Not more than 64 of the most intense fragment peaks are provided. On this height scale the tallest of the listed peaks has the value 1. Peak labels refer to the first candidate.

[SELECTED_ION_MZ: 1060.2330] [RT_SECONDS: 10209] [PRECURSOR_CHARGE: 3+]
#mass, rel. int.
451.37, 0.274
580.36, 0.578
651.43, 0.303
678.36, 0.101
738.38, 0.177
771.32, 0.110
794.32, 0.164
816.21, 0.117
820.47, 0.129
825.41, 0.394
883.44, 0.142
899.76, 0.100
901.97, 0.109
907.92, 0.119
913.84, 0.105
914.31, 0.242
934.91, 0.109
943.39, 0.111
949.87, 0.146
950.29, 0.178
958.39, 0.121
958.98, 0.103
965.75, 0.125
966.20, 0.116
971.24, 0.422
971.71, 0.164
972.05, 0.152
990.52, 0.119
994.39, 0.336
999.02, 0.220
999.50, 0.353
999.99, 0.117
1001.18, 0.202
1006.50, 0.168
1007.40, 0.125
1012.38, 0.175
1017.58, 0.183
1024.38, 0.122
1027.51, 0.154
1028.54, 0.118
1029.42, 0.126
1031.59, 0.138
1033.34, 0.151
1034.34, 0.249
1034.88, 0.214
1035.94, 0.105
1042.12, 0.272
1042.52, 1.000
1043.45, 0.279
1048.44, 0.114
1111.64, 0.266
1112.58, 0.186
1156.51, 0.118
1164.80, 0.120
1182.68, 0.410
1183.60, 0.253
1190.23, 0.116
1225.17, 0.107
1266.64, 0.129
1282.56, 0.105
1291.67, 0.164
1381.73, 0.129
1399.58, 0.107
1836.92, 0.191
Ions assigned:
y1 +K[+304.2071] 451.37
y2 +E 580.36
y3 +A 651.43
y4 +S 738.38
y5 +S 825.41
y14 2+ 899.76
y15 2+ +A 934.91
y16 2+ +Q 999.50
y17 2+ +A 1034.88
b8 883.44
b10 +EV 1111.64
b11 +A 1182.68
b13 +QA 1381.73
b17 1836.92
b19 2+ +SS 1006.50
b10 isotope 1112.58
b11 isotope 1183.60
Call: DLVLLSEIEVAQANDIISSTEISSAEK[+304.2071] (confidence 90%)
Modified residues: a TMTpro tag on K27
Explained intensity: 34%
Measured neutral mass: 3177.677 Da

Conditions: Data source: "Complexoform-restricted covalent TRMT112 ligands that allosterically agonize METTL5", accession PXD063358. The biological source of the sample is Homo sapiens. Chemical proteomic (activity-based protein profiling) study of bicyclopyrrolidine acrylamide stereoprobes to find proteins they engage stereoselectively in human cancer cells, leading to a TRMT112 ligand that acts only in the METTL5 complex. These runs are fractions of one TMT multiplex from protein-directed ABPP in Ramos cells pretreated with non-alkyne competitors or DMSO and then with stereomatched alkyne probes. Experimental condition: strain: Ramos; material: cells; extract: streptavidin enrichment of probe-labelled proteins (protein-directed ABPP); method: TMT multiplex, MS3, Orbitrap; multiplexed conditions: DMSO or competitors FWG-1A, FWG-1B, FWG-2A, FWG-2B (50 µM, 3 h) followed by alkyne probes FWG-3A, FWG-3B, FWG-4A, FWG-4B (10 µM, 1 h); fraction: 05. Digestion: trypsin. Fragmentation type: CID. MS2 resolution: low (0.5 m/z tolerance).